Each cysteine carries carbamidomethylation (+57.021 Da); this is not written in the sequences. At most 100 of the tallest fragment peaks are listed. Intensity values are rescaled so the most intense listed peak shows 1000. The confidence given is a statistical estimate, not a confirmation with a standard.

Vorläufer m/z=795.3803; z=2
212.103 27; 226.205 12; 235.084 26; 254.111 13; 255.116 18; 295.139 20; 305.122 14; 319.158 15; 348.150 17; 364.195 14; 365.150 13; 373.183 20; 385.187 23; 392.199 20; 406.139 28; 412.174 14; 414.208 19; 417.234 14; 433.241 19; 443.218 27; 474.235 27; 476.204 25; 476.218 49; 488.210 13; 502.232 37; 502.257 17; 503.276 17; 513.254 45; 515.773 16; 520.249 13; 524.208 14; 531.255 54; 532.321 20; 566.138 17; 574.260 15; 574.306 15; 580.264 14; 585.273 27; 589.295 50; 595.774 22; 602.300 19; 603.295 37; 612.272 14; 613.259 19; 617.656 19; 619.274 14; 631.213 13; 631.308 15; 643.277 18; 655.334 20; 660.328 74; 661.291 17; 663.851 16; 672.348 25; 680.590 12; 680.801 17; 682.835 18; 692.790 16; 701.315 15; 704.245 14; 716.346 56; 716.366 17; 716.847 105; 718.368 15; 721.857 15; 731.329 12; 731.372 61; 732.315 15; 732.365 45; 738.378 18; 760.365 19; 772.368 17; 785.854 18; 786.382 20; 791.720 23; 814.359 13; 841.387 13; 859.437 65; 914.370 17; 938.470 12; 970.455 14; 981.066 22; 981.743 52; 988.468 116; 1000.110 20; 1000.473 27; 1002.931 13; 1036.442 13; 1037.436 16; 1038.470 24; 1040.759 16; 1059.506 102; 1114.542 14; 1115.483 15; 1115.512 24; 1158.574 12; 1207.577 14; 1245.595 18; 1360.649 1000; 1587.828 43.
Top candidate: ASAPGFAEQAAIDDAR
Confidence: confident, 99%
Runners-up: none found
PTMs: none | Theoretical neutral mass: 1588.7481 Da | Intensity explained: 53% | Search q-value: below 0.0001 | From protein: Beta-glucosidase (CCNA_01832, A0A0H3C8A9) | Residues: 586-601 | Protein's organism: Caulobacter vibrioides | Precursor neutral mass: 1588.746 Da | Residues whose order the peaks leave open: A1-S2, P4-F6, D13-R16
Ions assigned: 1360.649 y13, 988.468 y9, 1059.506 y10, 660.328 y6, 859.437 y8, 731.372 y7, 716.346 y14++, 531.255 b6, 589.295 y5, 513.254 b6-H2O, 502.232 int PGFAE, 212.103 b3-H2O, 476.204 y4, 786.382 prec-H2O++, 602.300 b7, 1245.595 y12-H2O, 1114.542 b12, 970.455 y9-H2O, 841.387 b9-H2O, 731.329 b8

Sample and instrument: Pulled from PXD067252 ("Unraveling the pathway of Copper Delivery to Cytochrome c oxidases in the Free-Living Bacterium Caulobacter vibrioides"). Sampled organism(s): Caulobacter vibrioides NA1000. The proteins were cleaved with trypsin. For these measurements the instrument was timsTOF Pro.